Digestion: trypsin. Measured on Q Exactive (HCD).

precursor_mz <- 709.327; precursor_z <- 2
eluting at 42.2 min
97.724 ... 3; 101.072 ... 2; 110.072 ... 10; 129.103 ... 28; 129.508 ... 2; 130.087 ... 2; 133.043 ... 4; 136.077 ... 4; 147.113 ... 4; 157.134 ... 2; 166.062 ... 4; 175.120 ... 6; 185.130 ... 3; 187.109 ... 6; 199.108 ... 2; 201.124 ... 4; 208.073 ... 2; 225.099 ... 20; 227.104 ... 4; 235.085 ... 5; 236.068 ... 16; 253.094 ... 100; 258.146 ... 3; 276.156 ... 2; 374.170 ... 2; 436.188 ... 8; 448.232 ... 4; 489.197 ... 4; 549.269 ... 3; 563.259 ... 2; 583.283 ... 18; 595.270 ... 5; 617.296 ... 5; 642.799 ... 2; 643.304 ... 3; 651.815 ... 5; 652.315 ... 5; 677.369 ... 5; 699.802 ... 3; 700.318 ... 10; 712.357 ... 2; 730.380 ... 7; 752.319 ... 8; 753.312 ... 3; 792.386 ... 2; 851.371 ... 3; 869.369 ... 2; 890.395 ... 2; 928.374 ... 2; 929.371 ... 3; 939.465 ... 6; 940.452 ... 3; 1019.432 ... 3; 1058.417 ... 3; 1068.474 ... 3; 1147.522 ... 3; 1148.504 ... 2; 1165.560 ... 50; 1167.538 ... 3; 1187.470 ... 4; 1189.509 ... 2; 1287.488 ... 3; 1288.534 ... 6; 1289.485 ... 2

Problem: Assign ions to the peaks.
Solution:
- 147.113: y1 +K
- 276.156: y2 +E
- 436.188: y3 +C[+57.0215]
- 549.269: y4 +I
- 677.369: y5 +K
- 939.465: y7 +FD
- 1165.560: y9 +PE
- 583.283: y9(2+)
- 651.815: y10(2+) +H
- 253.094: b2 +DH
- 129.103: y1-H2O
- 130.087: y1-NH3
- 258.146: y2-H2O
- 643.304: y10-NH3(2+)
- 235.085: b2-H2O
- 851.371: b7-H2O
- 225.099: a2
- 700.318: precursor-H2O(2+)
- 199.108: internal PE-CO
- 227.104: internal PE
- 374.170: internal PEF
- 489.197: internal PEFD
- 617.296: internal PEFDK
- 730.380: internal PEFDKI
- 110.072: imm H
- 133.043: imm C(cam)
- 652.315: y10(2+) 13C

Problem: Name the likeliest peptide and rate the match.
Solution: DHPEFDKIC[+57.0215]EK
Estimated confidence: 0.99